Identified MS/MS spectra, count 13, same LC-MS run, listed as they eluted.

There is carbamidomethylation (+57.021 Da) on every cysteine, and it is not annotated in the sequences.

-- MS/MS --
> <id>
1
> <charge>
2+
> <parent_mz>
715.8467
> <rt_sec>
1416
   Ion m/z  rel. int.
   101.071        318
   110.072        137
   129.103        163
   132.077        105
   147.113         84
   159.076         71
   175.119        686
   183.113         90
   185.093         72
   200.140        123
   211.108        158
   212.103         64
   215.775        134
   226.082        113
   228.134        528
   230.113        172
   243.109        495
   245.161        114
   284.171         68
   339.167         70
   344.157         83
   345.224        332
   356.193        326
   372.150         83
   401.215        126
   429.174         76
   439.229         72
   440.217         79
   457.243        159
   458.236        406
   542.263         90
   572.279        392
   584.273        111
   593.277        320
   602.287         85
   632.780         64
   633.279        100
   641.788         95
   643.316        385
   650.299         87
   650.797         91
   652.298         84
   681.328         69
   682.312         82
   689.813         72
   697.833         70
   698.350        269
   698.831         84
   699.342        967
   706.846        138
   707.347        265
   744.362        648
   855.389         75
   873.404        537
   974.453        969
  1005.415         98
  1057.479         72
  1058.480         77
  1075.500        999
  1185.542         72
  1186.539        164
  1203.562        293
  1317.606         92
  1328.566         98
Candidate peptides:
  INQTTETANGPER, probability 0.99
Modifications: none | Precursor error: -0.6 ppm | Share of listed intensity explained: 68% | Taxon: Ectocarpus siliculosus
Annotation: 101.071 Q immonium; 175.119 y1; 200.140 a2; 211.108 b2-NH3; 212.103 int(QT-H2O); 228.134 b2; 230.113 int(QT); 243.109 int(NQ); 339.167 b3-NH3; 344.157 int(NQT); 356.193 b3; 401.215 y3; 439.229 b4-H2O; 440.217 b4-NH3; 457.243 b4; 458.236 y4; 572.279 y5; 593.277 y11-H2O²⁺; 602.287 y11²⁺; 643.316 y6; 650.299 y12-H2O²⁺; 650.797 y12-NH3²⁺; 706.846 precursor-H2O²⁺; 744.362 y7; 855.389 y8-H2O; 873.404 y8; 974.453 y9; 1058.480 y10-NH3; 1075.500 y10; 1185.542 y11-H2O; 1186.539 y11-NH3; 1203.562 y11; 1317.606 y12

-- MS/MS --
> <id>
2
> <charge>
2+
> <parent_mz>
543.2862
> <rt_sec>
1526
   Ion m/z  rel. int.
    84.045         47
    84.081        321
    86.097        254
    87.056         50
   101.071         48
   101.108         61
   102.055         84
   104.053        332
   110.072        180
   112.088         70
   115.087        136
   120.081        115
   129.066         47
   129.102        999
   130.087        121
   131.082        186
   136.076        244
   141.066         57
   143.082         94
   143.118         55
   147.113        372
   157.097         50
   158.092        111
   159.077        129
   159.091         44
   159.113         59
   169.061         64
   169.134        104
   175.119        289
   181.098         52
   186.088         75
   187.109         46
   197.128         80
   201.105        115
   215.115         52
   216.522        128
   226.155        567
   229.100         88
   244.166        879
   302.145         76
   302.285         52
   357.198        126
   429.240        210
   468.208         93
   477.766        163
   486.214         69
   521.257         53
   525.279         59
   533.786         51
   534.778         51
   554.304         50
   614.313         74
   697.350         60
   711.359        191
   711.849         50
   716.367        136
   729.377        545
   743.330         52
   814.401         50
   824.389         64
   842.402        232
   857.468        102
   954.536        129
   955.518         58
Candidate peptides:
  MPKPDSSVPK, probability 0.99
Modifications: none | Precursor error: -0.8 ppm | Share of listed intensity explained: 63% | Taxon: Ectocarpus siliculosus
Annotation: 84.081 K-NH3 immonium; 101.108 K immonium; 104.053 M immonium; 129.102 y1-H2O; 130.087 y1-NH3; 147.113 y1; 159.113 int(SV-CO); 169.134 int(VP-CO); 187.109 int(SV); 197.128 int(VP); 201.105 a2; 226.155 y2-H2O; 229.100 b2; 244.166 y2; 357.198 b3; 429.240 y8²⁺; 477.766 y9²⁺; 534.778 precursor-NH3²⁺; 614.313 y6-H2O; 711.359 y7-H2O; 729.377 y7; 743.330 b7; 824.389 b8-H2O; 842.402 b8; 857.468 y8; 954.536 y9

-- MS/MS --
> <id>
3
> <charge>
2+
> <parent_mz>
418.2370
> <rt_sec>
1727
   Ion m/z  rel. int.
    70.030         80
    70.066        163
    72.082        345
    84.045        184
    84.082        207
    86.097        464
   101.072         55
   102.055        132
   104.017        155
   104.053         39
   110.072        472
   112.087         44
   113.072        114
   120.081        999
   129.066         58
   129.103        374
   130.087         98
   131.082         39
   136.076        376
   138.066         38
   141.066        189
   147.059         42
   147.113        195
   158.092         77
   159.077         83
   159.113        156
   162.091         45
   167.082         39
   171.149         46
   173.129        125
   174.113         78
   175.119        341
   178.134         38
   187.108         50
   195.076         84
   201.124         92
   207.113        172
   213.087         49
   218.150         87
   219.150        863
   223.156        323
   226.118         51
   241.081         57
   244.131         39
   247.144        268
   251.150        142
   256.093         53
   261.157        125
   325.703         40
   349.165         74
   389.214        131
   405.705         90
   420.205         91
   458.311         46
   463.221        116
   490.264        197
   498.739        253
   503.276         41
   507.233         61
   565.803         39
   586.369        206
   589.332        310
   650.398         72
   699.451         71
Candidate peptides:
  FVVTGANK, probability 0.99
Modifications: none | Precursor error: -0.6 ppm | Share of listed intensity explained: 41%
Annotation: 72.082 V immonium; 84.082 K-NH3 immonium; 120.081 F immonium; 129.103 y1-H2O; 130.087 y1-NH3; 147.113 y1; 219.150 a2; 244.131 y2-NH3; 247.144 b2; 261.157 y2; 389.214 y4; 490.264 y5; 589.332 y6

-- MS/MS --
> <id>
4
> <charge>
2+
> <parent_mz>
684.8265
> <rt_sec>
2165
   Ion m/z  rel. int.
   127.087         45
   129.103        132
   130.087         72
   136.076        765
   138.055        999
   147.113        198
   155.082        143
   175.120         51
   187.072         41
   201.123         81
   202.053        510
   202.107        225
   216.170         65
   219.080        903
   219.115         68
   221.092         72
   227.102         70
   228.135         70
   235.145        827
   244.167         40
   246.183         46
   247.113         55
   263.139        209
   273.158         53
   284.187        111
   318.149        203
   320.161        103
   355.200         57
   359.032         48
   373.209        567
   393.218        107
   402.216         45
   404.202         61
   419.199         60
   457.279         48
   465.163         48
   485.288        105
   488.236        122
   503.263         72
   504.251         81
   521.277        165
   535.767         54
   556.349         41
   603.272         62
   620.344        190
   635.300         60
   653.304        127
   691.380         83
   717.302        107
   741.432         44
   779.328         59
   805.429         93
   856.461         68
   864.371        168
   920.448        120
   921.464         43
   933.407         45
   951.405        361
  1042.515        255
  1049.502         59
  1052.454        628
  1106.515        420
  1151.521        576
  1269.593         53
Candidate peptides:
  VYGEDNAVQM(ox)VK, probability 0.99
Modifications: oxidation on M10 | Precursor error: -0.5 ppm | Share of listed intensity explained: 37% | Taxon: Ectocarpus siliculosus
Annotation: 129.103 y1-H2O; 130.087 y1-NH3; 136.076 Y immonium; 147.113 y1; 235.145 a2; 246.183 y2; 263.139 b2; 320.161 b3; 393.218 y3; 457.279 y4-CH4SO; 465.163 int(YGED); 503.263 y4-H2O; 504.251 y4-NH3; 521.277 y4; 556.349 y5-CH4SO; 620.344 y5; 635.300 y11²⁺; 691.380 y6; 741.432 y7-CH4SO; 805.429 y7; 920.448 y8; 1042.515 y10-CH4SO; 1049.502 y9; 1106.515 y10; 1269.593 y11
Probably mixed in: AM(ox)VTSFNDDPEK (2+), giving 219.080 b2; 318.149 b3; 373.209 y3; 419.199 b4; 488.236 y4; 717.302 y6; 864.371 y7; 951.405 y8; 1052.454 y9; 1151.521 y10

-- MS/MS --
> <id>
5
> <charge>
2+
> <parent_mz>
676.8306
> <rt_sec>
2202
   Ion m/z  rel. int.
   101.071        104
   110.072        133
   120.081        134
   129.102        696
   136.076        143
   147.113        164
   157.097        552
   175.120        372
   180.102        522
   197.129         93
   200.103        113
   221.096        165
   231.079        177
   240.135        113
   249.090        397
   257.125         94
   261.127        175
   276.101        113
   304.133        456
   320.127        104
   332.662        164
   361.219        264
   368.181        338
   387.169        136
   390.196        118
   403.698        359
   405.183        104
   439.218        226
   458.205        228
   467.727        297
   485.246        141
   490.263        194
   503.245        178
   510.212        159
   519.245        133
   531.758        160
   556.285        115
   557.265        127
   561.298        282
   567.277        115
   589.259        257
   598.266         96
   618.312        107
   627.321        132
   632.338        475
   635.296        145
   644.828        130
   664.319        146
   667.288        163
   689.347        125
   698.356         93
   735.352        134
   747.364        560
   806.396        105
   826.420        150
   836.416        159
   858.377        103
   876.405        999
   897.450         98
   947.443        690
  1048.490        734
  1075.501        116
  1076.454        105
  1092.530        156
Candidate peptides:
  IM(ox)QQFAVENEK, probability 0.99
Modifications: oxidation on M2 | Precursor error: +1.8 ppm | Share of listed intensity explained: 23% | Taxon: Ectocarpus siliculosus
Annotation: 101.071 Q immonium; 120.081 F immonium; 129.102 y1-H2O; 147.113 y1; 197.129 b2-CH4SO; 261.127 b2; 390.196 y3; 519.245 y4; 618.312 y5; 644.828 precursor-CH4SO²⁺; 664.319 b5; 689.347 y6; 735.352 b6; 836.416 y7; 947.443 y8-NH3; 1075.501 y9-NH3; 1092.530 y9
Probably mixed in: GVM(ox)TAEDAAESVR (2+), giving 157.097 b2; 175.120 y1; 304.133 b3; 361.219 y3; 405.183 b4; 490.263 y4; 561.298 y5; 632.338 y6; 747.364 y7; 876.405 y8; 1048.490 y10

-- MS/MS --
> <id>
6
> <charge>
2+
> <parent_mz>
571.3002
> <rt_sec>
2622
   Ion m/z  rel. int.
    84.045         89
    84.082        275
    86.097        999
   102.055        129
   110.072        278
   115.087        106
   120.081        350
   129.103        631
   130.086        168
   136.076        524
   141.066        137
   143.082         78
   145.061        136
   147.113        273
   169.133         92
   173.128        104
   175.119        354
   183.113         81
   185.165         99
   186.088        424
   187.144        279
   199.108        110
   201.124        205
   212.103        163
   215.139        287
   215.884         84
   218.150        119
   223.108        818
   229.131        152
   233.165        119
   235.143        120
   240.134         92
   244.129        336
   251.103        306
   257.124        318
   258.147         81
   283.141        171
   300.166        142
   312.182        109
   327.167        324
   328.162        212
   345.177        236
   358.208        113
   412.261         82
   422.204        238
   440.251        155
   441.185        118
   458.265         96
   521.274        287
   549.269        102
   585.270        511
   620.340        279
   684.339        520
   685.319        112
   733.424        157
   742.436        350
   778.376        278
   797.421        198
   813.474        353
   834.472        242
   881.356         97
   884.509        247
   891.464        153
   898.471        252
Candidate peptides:
  SGVTLVYGM(ox)AK, probability 0.99
Modifications: oxidation on M9 | Precursor error: +0.8 ppm | Share of listed intensity explained: 49% | Taxon: Ectocarpus siliculosus
Annotation: 84.082 K-NH3 immonium; 86.097 L/I immonium; 129.103 y1-H2O; 130.086 y1-NH3; 136.076 Y immonium; 145.061 b2; 147.113 y1; 201.124 y2-NH3; 218.150 y2; 240.134 int(GVT-H2O); 244.129 b3; 258.147 int(GVT); 327.167 b4-H2O; 345.177 b4; 358.208 y4-CH4SO; 422.204 y4; 440.251 b5-H2O; 458.265 b5; 521.274 y5-CH4SO; 585.270 y5; 620.340 y6-CH4SO; 684.339 y6; 733.424 y7-CH4SO; 797.421 y7; 834.472 y8-CH4SO; 898.471 y8

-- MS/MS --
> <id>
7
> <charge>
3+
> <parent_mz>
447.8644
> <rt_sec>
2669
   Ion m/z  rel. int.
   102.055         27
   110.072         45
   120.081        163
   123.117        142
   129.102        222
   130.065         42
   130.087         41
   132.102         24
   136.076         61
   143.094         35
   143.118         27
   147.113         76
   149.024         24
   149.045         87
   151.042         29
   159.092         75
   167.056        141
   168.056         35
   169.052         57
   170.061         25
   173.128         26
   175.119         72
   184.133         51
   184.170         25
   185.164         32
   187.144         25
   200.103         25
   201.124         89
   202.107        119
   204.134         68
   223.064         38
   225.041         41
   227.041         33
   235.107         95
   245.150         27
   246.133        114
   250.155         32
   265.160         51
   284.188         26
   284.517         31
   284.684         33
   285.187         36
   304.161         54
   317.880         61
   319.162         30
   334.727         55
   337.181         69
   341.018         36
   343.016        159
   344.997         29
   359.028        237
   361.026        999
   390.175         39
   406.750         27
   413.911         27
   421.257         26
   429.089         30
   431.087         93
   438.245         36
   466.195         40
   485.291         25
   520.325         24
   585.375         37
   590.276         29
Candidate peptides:
  DFKPSDWM(ox)DGK, probability 0.90
Modifications: oxidation on M8 | Precursor error: +0.5 ppm | Share of listed intensity explained: 17% | Taxon: Ectocarpus siliculosus
Annotation: 120.081 F immonium; 129.102 y1-H2O; 130.087 y1-NH3; 147.113 y1; 159.092 W immonium; 204.134 y2; 235.107 a2; 319.162 y3; 466.195 y4

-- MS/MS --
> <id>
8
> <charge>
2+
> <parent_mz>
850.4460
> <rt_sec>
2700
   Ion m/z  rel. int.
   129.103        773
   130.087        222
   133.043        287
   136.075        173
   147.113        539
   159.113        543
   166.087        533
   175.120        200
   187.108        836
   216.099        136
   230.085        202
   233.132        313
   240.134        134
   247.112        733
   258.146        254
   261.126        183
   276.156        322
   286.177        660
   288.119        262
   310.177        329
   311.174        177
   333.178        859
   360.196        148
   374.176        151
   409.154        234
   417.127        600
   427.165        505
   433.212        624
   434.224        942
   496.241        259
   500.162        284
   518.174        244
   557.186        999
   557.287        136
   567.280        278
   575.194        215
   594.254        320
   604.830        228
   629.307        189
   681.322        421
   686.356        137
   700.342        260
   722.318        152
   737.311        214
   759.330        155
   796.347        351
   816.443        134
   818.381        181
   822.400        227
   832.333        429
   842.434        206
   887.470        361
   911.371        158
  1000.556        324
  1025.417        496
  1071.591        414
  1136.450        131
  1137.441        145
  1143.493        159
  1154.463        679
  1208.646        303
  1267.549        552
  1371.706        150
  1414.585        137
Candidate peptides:
  GASIYHAIANQGGVSVR, probability 0.90
Modifications: none | Precursor error: -1.6 ppm | Share of listed intensity explained: 15% | Taxon: Ectocarpus siliculosus
Annotation: 136.075 Y immonium; 175.120 y1; 216.099 b3; 311.174 b4-H2O; 604.830 y12²⁺; 629.307 b6; 686.356 y13²⁺; 700.342 b7; 816.443 y8; 887.470 y9; 1000.556 y10; 1071.591 y11; 1208.646 y12; 1371.706 y13

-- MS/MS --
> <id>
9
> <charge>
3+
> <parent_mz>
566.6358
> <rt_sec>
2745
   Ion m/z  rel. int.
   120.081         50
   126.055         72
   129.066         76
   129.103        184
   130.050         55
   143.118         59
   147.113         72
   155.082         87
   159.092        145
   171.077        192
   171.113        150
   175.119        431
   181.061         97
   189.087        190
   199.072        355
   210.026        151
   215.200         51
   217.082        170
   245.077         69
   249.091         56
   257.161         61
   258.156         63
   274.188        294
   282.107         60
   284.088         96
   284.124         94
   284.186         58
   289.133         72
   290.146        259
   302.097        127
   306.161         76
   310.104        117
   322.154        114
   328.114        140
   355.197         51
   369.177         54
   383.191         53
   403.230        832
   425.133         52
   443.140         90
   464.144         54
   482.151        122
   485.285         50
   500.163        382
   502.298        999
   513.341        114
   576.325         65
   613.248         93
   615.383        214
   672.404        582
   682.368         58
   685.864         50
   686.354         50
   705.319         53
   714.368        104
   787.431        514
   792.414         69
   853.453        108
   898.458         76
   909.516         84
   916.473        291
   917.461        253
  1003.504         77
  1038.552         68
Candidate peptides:
  GAATM(ox)VLETGTHPGVLK, probability 0.90
Modifications: oxidation on M5 | Precursor error: +2.2 ppm | Share of listed intensity explained: 7% | Taxon: Ectocarpus siliculosus
Annotation: 129.066 b2; 129.103 y1-H2O; 147.113 y1; 513.341 y5; 576.325 y11²⁺; 909.516 y9; 1038.552 y10
Probably mixed in: ESEDGLVLDR (2+), giving 175.119 y1; 217.082 b2; 290.146 y2; 403.230 y3; 502.298 y4; 615.383 y5; 672.404 y6; 787.431 y7; 916.473 y8; 1003.504 y9

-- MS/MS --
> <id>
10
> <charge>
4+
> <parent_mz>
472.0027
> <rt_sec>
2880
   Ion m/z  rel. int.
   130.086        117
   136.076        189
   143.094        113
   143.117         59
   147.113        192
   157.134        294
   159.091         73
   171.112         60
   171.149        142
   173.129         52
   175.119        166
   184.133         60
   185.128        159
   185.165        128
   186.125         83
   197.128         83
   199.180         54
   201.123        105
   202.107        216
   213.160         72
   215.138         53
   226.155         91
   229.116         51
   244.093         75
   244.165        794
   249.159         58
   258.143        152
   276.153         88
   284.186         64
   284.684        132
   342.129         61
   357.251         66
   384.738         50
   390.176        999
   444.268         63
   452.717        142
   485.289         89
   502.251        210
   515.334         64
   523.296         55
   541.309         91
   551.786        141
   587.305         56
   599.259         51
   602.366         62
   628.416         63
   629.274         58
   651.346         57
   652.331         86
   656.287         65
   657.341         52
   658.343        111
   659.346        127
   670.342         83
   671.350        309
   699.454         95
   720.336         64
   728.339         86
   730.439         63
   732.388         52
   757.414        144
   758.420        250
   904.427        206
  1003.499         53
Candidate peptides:
  VKTPDEIVVGNWRDEK, probability 0.90
Modifications: none | Precursor error: +4.0 ppm | Share of listed intensity explained: 20% | Taxon: Ectocarpus siliculosus
Annotation: 130.086 y1-NH3; 147.113 y1; 159.091 W immonium; 258.143 y2-H2O; 276.153 y2; 342.129 int(PDE); 452.717 y7²⁺; 502.251 y8²⁺; 551.786 y9²⁺; 652.331 b6-H2O; 670.342 b6; 904.427 y7; 1003.499 y8

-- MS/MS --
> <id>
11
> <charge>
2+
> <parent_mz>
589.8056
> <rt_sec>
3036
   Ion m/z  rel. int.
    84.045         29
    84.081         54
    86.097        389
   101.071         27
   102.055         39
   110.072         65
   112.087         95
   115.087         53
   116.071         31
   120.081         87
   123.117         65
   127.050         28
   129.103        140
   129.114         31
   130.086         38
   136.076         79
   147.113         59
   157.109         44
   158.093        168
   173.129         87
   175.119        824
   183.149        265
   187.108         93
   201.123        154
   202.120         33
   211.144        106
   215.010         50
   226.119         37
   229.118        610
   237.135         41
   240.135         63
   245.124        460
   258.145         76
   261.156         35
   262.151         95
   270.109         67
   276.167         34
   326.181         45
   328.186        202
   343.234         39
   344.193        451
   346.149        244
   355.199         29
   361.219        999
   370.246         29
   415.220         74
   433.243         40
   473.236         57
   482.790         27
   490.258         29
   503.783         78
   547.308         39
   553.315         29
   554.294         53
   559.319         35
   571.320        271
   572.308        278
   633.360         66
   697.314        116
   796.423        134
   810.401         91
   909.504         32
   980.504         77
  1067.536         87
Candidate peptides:
  GDPIYSLTANK, probability 0.90
Modifications: none | Precursor error: -1.1 ppm | Share of listed intensity explained: 15%
Annotation: 84.081 K-NH3 immonium; 86.097 L/I immonium; 129.103 y1-H2O; 130.086 y1-NH3; 136.076 Y immonium; 147.113 y1; 261.156 y2; 270.109 b3; 433.243 y4; 503.783 y9²⁺; 633.360 y6; 796.423 y7; 909.504 y8

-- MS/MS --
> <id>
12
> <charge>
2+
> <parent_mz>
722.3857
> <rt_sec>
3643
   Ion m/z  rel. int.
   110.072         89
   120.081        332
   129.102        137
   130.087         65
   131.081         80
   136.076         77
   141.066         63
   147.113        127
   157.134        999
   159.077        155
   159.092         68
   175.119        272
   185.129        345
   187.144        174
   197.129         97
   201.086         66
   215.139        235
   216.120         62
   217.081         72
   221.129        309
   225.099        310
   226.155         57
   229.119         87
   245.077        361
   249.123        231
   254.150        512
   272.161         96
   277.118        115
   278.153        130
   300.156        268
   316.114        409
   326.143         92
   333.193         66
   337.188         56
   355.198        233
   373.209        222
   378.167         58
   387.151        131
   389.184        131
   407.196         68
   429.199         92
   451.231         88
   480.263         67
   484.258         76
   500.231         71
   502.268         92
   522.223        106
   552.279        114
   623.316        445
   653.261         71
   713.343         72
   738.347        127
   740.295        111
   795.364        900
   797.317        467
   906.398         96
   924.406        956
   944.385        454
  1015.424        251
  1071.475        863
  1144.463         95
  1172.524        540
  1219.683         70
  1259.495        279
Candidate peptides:
  SHTISEPIVFWK, probability 0.85
Modifications: none | Precursor error: +0.7 ppm | Share of listed intensity explained: 10% | Taxon: Ectocarpus siliculosus
Annotation: 110.072 H immonium; 120.081 F immonium; 129.102 y1-H2O; 130.087 y1-NH3; 147.113 y1; 159.092 W immonium; 225.099 b2; 326.143 b3; 333.193 y2; 480.263 y3; 1219.683 y10
Probably mixed in: AIDEAFGSMDEMK (2+), giving 185.129 b2; 278.153 y2; 300.156 b3; 407.196 y3; 429.199 b4; 522.223 y4; 653.261 y5; 740.295 y6; 797.317 y7; 944.385 y8; 1015.424 y9; 1144.463 y10; 1259.495 y11

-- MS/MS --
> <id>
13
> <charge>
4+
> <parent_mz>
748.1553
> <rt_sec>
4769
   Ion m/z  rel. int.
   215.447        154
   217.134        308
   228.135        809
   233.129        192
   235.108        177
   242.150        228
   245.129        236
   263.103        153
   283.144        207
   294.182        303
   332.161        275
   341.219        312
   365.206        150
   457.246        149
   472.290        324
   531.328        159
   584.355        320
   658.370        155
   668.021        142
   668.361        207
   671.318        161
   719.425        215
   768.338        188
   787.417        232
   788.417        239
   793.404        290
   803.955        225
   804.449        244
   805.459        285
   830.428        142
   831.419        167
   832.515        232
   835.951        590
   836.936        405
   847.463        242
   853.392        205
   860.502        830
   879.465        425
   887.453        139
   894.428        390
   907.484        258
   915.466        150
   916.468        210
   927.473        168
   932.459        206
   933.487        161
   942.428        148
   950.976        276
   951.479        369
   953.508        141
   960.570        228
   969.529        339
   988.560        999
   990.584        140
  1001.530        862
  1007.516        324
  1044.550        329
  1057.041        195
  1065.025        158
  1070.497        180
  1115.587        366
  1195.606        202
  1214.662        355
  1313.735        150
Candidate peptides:
  VRNLTYLQPFSPM(ox)LVVAHTNDVALFK, probability 0.90
Modifications: oxidation on M13 | Precursor error: +0.9 ppm | Share of listed intensity explained: 47% | Taxon: Ectocarpus siliculosus
Annotation: 294.182 y2; 332.161 int(PFS); 365.206 b6-H2O²⁺; 457.246 int(PM(ox)LV); 584.355 b5; 668.021 y18³⁺; 668.361 y18³⁺+i; 787.417 y14²⁺; 803.955 y15-CH4SO²⁺; 830.428 b14-NH3²⁺; 835.951 y15²⁺; 847.463 y16-CH4SO²⁺; 860.502 b7; 879.465 y16²⁺; 907.484 y8; 960.570 a8; 969.529 y18-CH4SO²⁺; 988.560 b8; 1001.530 y18²⁺; 1044.550 y9; 1057.041 y19-NH3²⁺; 1115.587 y10; 1214.662 y11; 1313.735 y12

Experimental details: The sample is from Ectocarpus siliculosus. Sample details: strain: Ec32; material: histones from isolated nuclei; extract: acid-extracted histones, SDS-PAGE gel band, protease digest. The digest was prepared with trypsin. Fragmentation: HCD; instrument: Q Exactive HF-X.